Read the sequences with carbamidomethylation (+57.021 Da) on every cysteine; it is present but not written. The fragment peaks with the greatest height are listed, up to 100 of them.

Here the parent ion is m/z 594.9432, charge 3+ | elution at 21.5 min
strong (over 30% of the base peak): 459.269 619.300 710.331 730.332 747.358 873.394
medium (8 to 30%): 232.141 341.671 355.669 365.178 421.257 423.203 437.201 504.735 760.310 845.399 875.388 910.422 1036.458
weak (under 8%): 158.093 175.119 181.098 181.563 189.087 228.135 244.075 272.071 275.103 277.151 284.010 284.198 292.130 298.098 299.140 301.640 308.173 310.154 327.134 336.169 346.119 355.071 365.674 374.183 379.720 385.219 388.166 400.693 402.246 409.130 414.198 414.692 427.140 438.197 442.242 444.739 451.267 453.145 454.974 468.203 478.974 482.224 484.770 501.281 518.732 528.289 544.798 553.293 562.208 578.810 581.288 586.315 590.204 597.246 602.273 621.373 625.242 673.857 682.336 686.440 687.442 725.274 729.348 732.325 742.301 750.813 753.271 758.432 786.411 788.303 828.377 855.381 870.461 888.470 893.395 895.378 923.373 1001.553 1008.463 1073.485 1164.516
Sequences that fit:
1) IK(+42.01)HCEYYQCGK(+42.01)GR: 90%
Modified residues: acetylation on K2 and acetylation on K11
Calculated mass: 1781.7978 Da
Mass error: +5.6 ppm
Intensity explained: 71%
Backbone bonds with an ion: 11 of 12
Precursor neutral mass: 1781.808 Da
Order not fixed by the main ion series: I1-K2
Matched peaks: y_5 = 619.300; y_4 = 459.269; y_6 = 747.358; b_6 = 873.394; y_6-17 = 730.332; b_5 = 710.331; y_7 = 910.422; b_7 = 1036.458; b_5^2 = 355.669; b_3 = 421.257; y_2 = 232.141; a_6 = 845.399; b_6^2 = 437.201; y_1 = 175.119; HCE internal = 427.140; b_4 = 581.288; y_5-17 = 602.273; K(+42.01)HCE internal = 597.246; y_3 = 402.246; HCEY internal = 590.204; K(+42.01)H internal = 308.173; a_5 = 682.336; YQ internal = 292.130; a_7 = 1008.463; y_5^2 = 310.154; HC internal = 298.098; YY-28 internal = 299.140; CGK(+42.01) internal = 388.166; y_7-17 = 893.395; b_8 = 1164.516; y_4-17 = 442.242; K(+42.01)HC internal = 468.203; y_8 = 1073.485; a_4 = 553.293; y_1-17 = 158.093; GK(+42.01) internal = 228.135; CEY internal = 453.145; QCG internal = 346.119; b_2 = 284.198; HCE-18 internal = 409.130; y_3-17 = 385.219; y_6^2 = 374.183; b_7^2 = 518.732; YY internal = 327.134; b_6-18 = 855.381; y_5-17^2 = 301.640

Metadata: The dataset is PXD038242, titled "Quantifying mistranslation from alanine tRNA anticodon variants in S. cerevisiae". Sample from Saccharomyces cerevisiae. Sample conditions: material: cells; medium: medium lacking leucine and uracil. Digested with trypsin. MS/MS on Orbitrap Eclipse, fragmentation by HCD.